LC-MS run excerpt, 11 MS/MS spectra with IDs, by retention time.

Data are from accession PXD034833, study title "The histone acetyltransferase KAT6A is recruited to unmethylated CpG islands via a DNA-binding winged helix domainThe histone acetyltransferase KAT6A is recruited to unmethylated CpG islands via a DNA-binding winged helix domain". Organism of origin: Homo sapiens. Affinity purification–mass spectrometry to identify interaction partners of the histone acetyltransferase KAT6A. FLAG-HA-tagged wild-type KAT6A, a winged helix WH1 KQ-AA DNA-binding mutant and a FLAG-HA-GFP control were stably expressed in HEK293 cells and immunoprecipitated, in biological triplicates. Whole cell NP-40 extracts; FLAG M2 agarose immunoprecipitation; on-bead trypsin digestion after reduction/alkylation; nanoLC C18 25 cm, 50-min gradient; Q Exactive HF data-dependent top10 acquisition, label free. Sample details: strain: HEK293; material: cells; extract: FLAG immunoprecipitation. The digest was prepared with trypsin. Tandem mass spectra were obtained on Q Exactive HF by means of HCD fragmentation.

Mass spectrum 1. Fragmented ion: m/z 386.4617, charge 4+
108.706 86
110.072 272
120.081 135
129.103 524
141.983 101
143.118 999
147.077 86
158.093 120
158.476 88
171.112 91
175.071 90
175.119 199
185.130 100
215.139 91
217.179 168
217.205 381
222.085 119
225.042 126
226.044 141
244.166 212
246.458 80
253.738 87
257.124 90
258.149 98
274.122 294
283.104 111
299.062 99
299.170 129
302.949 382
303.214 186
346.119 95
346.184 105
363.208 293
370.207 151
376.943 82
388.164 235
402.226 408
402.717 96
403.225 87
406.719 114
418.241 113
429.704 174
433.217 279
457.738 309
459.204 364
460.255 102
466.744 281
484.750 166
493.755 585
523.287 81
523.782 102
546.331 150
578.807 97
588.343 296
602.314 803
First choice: LANAQLEGAEKDRK (confidence 99%)
Molecular formula: C64H111N21O23
Mass error: +1.0 ppm
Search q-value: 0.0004
Species: Homo sapiens
Labelled peaks: y2 at 303.214; y3 at 418.241; y4 at 546.331; y7^2 at 402.226; y8^2 at 466.744; y9^2 at 523.287; b2 at 185.130; b3 at 299.170; b4 at 370.207; y1-18 at 129.103; y8-18^2 at 457.738; y10-17^2 at 578.807

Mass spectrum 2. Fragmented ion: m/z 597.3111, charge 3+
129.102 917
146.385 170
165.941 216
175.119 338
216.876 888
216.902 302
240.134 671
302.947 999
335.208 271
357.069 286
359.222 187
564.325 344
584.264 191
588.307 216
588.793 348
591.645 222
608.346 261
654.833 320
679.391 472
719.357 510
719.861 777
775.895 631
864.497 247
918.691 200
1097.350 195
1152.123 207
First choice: (-17.03)-QKIEDNSQGKAFASKR (confidence 90%)
Molecular formula: C76H124N24O26
Mass error: -0.2 ppm
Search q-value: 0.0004
Species: Homo sapiens
Labelled peaks: y1 at 175.119; y5 at 608.346; y6 at 679.391; y8 at 864.497; y12^2 at 654.833; y13^2 at 719.357; y14^2 at 775.895; b2 at 240.134; y11-18^2 at 588.307; b3-18 at 335.208; parent-17^3 at 591.645; y13^2 M+1 at 719.861

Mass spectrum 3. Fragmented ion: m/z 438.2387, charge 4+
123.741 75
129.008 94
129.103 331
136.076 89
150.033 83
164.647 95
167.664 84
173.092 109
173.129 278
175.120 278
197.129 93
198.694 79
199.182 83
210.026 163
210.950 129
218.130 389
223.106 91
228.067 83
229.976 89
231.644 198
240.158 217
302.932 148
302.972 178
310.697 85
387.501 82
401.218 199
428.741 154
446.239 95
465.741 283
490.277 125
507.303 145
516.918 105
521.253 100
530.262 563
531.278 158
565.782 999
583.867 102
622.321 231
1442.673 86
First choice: KAHGLLAEENRGLGER (confidence 90%)
Molecular formula: C73H124N26O24
Mass error: -1.4 ppm
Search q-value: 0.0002
Species: Homo sapiens
Labelled peaks: y1 at 175.120; y7^2 at 401.218; y8^2 at 465.741; y9^2 at 530.262; y10^2 at 565.782; y11^2 at 622.321; b5 at 507.303; b6^2 at 310.697; y9-18^2 at 521.253; b5-17 at 490.277

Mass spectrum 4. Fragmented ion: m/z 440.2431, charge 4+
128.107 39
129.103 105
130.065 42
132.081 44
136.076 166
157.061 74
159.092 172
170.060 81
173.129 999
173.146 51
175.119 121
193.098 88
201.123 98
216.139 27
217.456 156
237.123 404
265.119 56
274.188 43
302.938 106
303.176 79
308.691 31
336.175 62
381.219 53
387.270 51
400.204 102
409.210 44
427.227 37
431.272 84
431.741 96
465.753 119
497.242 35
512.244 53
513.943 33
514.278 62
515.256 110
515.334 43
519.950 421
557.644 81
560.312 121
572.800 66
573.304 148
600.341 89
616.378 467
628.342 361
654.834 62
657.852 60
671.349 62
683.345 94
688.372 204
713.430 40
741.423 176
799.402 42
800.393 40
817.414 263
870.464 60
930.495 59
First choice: SLSRPSSLIEQEKQR (confidence 98%)
Molecular formula: C73H128N24O26
Mass error: +0.1 ppm
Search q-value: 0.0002
Species: Homo sapiens
Labelled peaks: y1 at 175.119; y2 at 303.176; y3 at 431.272; y3^2 at 216.139; y4 at 560.312; y5 at 688.372; y6 at 817.414; y6^2 at 409.210; y7 at 930.495; y7^2 at 465.753; y11^2 at 657.852; y13^3 at 519.950; y14^3 at 557.644; b2 at 201.123; b6 at 628.342; y5-17 at 671.349; y5-17^2 at 336.175; y6-18 at 799.402; y6-17 at 800.393; y6-18^2 at 400.204; b4-17 at 427.227; a2 at 173.129; a6 at 600.341

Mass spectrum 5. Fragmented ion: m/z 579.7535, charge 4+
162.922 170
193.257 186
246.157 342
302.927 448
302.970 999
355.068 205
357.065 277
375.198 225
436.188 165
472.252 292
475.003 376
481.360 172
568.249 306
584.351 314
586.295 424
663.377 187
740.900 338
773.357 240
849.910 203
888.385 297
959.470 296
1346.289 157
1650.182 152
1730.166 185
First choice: GLRAEMDDMKDHGGGC(+57.02)GGPEAR (confidence 90%)
Molecular formula: C90H146N32O34S3
Mass error: +0.3 ppm
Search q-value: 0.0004
Species: Homo sapiens
Labelled peaks: y2 at 246.157; y3 at 375.198; y4 at 472.252; y6 at 586.295; b7 at 773.357; b8 at 888.385; b8-17^2 at 436.188

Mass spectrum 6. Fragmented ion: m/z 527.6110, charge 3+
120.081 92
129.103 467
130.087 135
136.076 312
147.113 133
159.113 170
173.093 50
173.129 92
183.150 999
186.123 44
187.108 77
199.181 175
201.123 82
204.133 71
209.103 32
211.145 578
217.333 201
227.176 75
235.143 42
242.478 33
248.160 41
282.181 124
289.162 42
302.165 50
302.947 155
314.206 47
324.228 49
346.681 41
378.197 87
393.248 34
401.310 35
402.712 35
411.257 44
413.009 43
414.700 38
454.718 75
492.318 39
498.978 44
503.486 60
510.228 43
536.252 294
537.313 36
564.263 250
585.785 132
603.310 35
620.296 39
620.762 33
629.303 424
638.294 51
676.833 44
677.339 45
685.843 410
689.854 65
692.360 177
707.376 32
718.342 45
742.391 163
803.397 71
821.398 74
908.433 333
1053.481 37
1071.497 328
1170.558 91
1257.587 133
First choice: PLISVYSEKGESSGK (confidence 90%)
Molecular formula: C69H113N17O25
Mass error: +1.1 ppm
Labelled peaks: y1 at 147.113; y2 at 204.133; y4 at 378.197; y6 at 564.263; y7 at 692.360; y7^2 at 346.681; y8 at 821.398; y9 at 908.433; y9^2 at 454.718; y10 at 1071.497; y10^2 at 536.252; y11 at 1170.558; y11^2 at 585.785; y12 at 1257.587; y12^2 at 629.303; y13^2 at 685.843; y14^2 at 742.391; b2 at 211.145; b3 at 324.228; b4 at 411.257; y1-18 at 129.103; y1-17 at 130.087; y2-18 at 186.123; y2-17 at 187.108; y8-18 at 803.397; y10-18 at 1053.481; y12-18^2 at 620.296; y13-18^2 at 676.833; y13-17^2 at 677.339; b4-18 at 393.248; b5-18 at 492.318; a2 at 183.150; int. IS-28 at 173.129; int. LI-28 at 199.181; int. IS at 201.123; int. LI at 227.176; int. LIS at 314.206; immonium Y at 136.076

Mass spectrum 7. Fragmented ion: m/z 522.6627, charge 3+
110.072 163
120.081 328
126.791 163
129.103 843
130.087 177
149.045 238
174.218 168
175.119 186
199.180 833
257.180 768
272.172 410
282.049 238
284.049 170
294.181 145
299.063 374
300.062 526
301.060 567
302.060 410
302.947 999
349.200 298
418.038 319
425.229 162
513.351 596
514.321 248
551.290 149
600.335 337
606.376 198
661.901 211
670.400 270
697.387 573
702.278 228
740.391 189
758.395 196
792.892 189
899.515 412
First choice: IIQALKGTIDPKLR (confidence 90%)
Molecular formula: C71H128N20O19
Mass error: -0.1 ppm
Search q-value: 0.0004
Species: Homo sapiens
Labelled peaks: y1 at 175.119; y4 at 513.351; y4^2 at 257.180; y8 at 899.515; y9^2 at 514.321; y11^2 at 606.376; y12^2 at 670.400; y12-17^2 at 661.901; a2 at 199.180

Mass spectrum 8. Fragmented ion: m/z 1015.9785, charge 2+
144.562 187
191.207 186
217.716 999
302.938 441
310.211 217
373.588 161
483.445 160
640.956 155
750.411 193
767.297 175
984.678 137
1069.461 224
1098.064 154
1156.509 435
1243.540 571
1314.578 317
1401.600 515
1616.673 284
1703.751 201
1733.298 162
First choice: ITLSSQSASSSSEEGYLER (confidence 90%)
Molecular formula: C83H135N23O36
Mass error: -0.8 ppm
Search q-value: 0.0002
Species: Homo sapiens
Labelled peaks: y9 at 1069.461; y10 at 1156.509; y11 at 1243.540; y12 at 1314.578; y13 at 1401.600; y15 at 1616.673; y16 at 1703.751; b3-18 at 310.211

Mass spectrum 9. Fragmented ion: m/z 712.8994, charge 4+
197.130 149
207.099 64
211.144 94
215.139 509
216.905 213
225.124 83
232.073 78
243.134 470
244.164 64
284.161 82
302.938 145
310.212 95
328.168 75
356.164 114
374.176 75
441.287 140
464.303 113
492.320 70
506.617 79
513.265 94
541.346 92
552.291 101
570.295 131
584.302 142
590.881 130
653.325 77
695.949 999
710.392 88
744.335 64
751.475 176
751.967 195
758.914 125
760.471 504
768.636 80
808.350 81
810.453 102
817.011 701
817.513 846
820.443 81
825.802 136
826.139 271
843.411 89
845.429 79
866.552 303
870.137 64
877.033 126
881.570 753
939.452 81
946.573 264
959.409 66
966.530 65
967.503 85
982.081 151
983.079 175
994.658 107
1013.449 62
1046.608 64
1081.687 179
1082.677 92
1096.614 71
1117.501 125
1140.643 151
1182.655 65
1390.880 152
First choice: EIMPVSTQAC(+57.02)VIEPIVSIPKAGRKPK (confidence 99%)
Molecular formula: C126H218N34O36S2
Mass error: -1.0 ppm
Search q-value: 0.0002
Species: Homo sapiens
Labelled peaks: y2 at 244.164; y8 at 881.570; y8^2 at 441.287; y9 at 994.658; y10 at 1081.687; y10^2 at 541.346; y11^2 at 590.881; y13 at 1390.880; y13^2 at 695.949; y13^3 at 464.303; y14^2 at 760.471; y15^2 at 817.011; y16^2 at 866.552; y17^2 at 946.573; y18^2 at 982.081; y23^3 at 825.802; b2 at 243.134; b3 at 374.176; b5 at 570.295; b10 at 1117.501; b2-18 at 225.124; b3-18 at 356.164; b5-18 at 552.291; b9-18 at 939.452; a2 at 215.139; int. PV at 197.130; int. PI at 211.144; int. PVS at 284.161; int. PIV at 310.212; int. MPV at 328.168; int. PVSTQ at 513.265; int. PVSTQA at 584.302; y15^2 M+1 at 817.513; y23^3 M+1 at 826.139

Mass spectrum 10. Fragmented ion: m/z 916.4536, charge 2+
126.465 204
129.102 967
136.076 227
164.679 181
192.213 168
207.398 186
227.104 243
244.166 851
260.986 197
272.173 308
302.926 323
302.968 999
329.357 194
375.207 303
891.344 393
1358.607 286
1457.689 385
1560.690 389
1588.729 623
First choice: (-17.03)-QSREYEDGPLSLVMPK (confidence 90%)
Molecular formula: C80H126N20O27S
Mass error: +5.7 ppm
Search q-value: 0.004
Species: Homo sapiens
Labelled peaks: y2 at 244.166; y3 at 375.207; b7 at 891.344; b12 at 1358.607; b13 at 1457.689; b14 at 1588.729; y1-18 at 129.102; immonium Y at 136.076

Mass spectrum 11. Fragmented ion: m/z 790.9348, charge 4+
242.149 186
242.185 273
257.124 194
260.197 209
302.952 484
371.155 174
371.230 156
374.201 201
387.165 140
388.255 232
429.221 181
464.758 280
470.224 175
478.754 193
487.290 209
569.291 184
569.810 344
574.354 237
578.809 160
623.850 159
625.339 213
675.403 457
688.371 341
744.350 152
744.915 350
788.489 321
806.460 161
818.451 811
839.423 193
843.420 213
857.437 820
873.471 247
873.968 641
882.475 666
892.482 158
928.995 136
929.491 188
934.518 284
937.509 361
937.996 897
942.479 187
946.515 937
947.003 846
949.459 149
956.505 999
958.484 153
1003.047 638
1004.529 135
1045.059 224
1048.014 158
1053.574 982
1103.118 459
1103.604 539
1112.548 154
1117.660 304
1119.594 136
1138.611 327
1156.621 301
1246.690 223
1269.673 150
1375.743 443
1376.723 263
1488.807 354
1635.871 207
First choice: IKTGSPGSEVVTLQQFLEESNKLTSVQIK (confidence 99%)
Molecular formula: C139H234N36O47
Mass error: +2.3 ppm
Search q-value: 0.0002
Species: Homo sapiens
Labelled peaks: y2 at 260.197; y3 at 388.255; y5 at 574.354; y6 at 675.403; y7 at 788.489; y10 at 1117.660; y11 at 1246.690; y11^2 at 623.850; y12 at 1375.743; y12^2 at 688.371; y13 at 1488.807; y13^2 at 744.915; y14 at 1635.871; y14^2 at 818.451; y15^2 at 882.475; y16^2 at 946.515; y17^2 at 1003.047; y18^2 at 1053.574; y19^2 at 1103.118; b2 at 242.185; b5 at 487.290; b9 at 857.437; b9^2 at 429.221; b10 at 956.505; b10^2 at 478.754; b12 at 1156.621; b12^2 at 578.809; y3-17 at 371.230; y15-18^2 at 873.471; y15-17^2 at 873.968; y16-18^2 at 937.509; y16-17^2 at 937.996; y18-17^2 at 1045.059; b9-18 at 839.423; b12-18 at 1138.611; b12-18^2 at 569.810; int. LQ at 242.149; int. QQ at 257.124; int. PGSE at 371.155; int. KTGS at 374.201; int. PGSEV at 470.224; int. PGSEVV at 569.291